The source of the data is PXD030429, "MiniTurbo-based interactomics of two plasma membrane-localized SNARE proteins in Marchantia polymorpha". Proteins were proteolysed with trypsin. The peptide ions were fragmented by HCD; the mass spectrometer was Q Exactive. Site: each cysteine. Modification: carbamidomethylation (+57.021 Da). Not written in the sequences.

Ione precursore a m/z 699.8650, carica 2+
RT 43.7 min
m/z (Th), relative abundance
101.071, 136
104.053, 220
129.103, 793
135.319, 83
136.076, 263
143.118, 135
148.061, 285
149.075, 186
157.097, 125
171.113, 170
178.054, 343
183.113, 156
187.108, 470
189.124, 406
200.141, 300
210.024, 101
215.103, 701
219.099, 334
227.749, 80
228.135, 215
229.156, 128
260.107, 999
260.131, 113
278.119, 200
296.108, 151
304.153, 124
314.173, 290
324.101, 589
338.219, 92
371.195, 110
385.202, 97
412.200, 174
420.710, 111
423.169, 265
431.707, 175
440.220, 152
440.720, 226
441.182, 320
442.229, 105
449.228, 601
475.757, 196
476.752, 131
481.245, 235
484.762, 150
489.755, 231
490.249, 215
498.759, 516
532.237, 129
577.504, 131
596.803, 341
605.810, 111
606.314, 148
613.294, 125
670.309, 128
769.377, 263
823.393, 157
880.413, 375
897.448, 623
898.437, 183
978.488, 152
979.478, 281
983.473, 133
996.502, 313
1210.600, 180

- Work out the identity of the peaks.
  y2 +VA at 189.12, y3 +D at 304.15, b2 +QV at 228.14, b7 at 769.38, b7^2 at 385.20, b8^2 +A at 420.71, b9 +G at 897.45, b9^2 at 449.23, b10 +V at 996.50, b10^2 at 498.76, b12 +VD at 1210.60, b12^2 at 605.81, y2-H2O at 171.11, b3-H2O at 338.22, b8-NH3 at 823.39, b8-NH3^2 at 412.20, b9-NH3 at 880.41, b9-H2O^2 at 440.22, b9-NH3^2 at 440.72, b10-H2O at 978.49, b10-NH3 at 979.48, b10-H2O^2 at 489.76, b10-NH3^2 at 490.25, b12-H2O^2 at 596.80, a1 at 101.07, a2 at 200.14, int GV-CO at 129.10, int GV at 157.10, int VD-CO at 187.11, int VD at 215.10, int VVD at 314.17, int GVVD at 371.20, b12^2 13C at 606.31

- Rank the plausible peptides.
  QVKPSDNAGVVDVA [firm]

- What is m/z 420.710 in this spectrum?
  Ion: b8^2. m/z: 420.710. Corresponds to the first 8 residues (QVKPSDNA), charge 2+.

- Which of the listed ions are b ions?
  b2, b7, b8, b9, b10 and b12.

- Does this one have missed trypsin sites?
  None present.

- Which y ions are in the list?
  y2 and y3.